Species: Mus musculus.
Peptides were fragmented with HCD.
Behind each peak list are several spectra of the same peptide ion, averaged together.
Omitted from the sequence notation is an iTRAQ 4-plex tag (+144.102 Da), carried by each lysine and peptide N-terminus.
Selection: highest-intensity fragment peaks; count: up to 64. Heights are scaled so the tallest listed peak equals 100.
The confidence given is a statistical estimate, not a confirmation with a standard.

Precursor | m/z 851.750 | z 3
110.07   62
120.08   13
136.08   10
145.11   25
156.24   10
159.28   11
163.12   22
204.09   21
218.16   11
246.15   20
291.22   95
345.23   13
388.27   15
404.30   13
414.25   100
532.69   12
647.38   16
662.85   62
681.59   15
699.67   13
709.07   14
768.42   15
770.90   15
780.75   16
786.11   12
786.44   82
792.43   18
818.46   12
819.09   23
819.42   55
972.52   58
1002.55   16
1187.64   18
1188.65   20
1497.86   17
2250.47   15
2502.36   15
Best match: TVS[Phospho]PGSVS[Phospho]PIHGQGQAVENLK
How sure: 70%
Other possibilities: TVS[Phospho]PGS[Phospho]VSPIHGQGQAVENLK, probability 15%
Positional isomers that this scan does not fully resolve.
Protein: Intersectin-2 (Itsn2, Q9Z0R6)
Fragment ions, assuming the first: 414.25 = b3-H3PO4, 291.22 = y1, 662.85 = y11++, 110.07 = immonium H, 972.52 = y18-H3PO4++, 819.42 = precursor-H3PO4+++ 13C, 145.11 = whole tag, 819.09 = precursor-H3PO4+++, 246.15 = b1, 1188.65 = y10 13C, 1187.64 = y10, 1002.55 = y8, 647.38 = y4, 345.23 = b2, 404.30 = y2, 218.16 = a1